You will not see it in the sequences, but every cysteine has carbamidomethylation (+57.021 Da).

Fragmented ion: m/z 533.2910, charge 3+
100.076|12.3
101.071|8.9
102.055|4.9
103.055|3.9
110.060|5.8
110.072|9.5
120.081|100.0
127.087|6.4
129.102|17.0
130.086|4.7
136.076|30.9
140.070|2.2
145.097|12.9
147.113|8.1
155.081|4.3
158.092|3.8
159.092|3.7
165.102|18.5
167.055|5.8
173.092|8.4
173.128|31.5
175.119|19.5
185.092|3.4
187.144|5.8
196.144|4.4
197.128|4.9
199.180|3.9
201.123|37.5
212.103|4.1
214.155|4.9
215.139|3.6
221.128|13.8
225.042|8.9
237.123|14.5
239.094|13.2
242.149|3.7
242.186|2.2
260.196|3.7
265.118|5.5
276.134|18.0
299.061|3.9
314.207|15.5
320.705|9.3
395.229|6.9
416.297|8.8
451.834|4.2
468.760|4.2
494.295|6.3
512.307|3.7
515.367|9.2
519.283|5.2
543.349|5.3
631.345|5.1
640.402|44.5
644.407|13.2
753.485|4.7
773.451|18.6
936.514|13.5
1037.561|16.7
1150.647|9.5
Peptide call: ATFQLTYEEVLKR [secure]
Formula: C73H116N18O22
Monoisotopic mass: 1596.8512 Da
Mass error: +0.0 ppm
Matched intensity: 52%
Bond coverage: 9 of 12
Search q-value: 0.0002
Observed mass: 1596.851 Da
Assignments:
100.076|12.3 none
101.071|8.9 imm(Q)
102.055|4.9 imm(E)
103.055|3.9 none
110.060|5.8 none
110.072|9.5 none
120.081|100.0 imm(F)
127.087|6.4 none
129.102|17.0 none
130.086|4.7 none
136.076|30.9 imm(Y)
140.070|2.2 none
145.097|12.9 a2+
147.113|8.1 none
155.081|4.3 b2-H2O+
158.092|3.8 y1-NH3+
159.092|3.7 none
165.102|18.5 none
167.055|5.8 none
173.092|8.4 b2+
173.128|31.5 none
175.119|19.5 y1+
185.092|3.4 none
187.144|5.8 internal LT-CO
196.144|4.4 none
197.128|4.9 internal LT-H2O
199.180|3.9 none
201.123|37.5 none
212.103|4.1 none
214.155|4.9 internal QL-CO
215.139|3.6 internal LT
221.128|13.8 none
225.042|8.9 none
237.123|14.5 internal TY-CO
239.094|13.2 none
242.149|3.7 internal QL
242.186|2.2 internal LK
260.196|3.7 none
265.118|5.5 internal TY
276.134|18.0 internal FQ
299.061|3.9 none
314.207|15.5 none
320.705|9.3 none
395.229|6.9 none
416.297|8.8 y3+
451.834|4.2 none
468.760|4.2 y7++
494.295|6.3 none
512.307|3.7 none
515.367|9.2 y4+
519.283|5.2 y8++
543.349|5.3 none
631.345|5.1 y10-NH3++
640.402|44.5 none
644.407|13.2 y5+
753.485|4.7 none
773.451|18.6 y6+
936.514|13.5 y7+
1037.561|16.7 y8+
1150.647|9.5 y9+

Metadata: Organism: Rattus norvegicus. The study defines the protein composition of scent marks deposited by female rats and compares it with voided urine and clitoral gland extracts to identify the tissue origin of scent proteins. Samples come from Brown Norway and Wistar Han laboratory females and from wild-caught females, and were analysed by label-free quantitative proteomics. The sample: method: nanoLC-MS/MS, data-dependent acquisition, label-free. Protein digestion was performed with trypsin.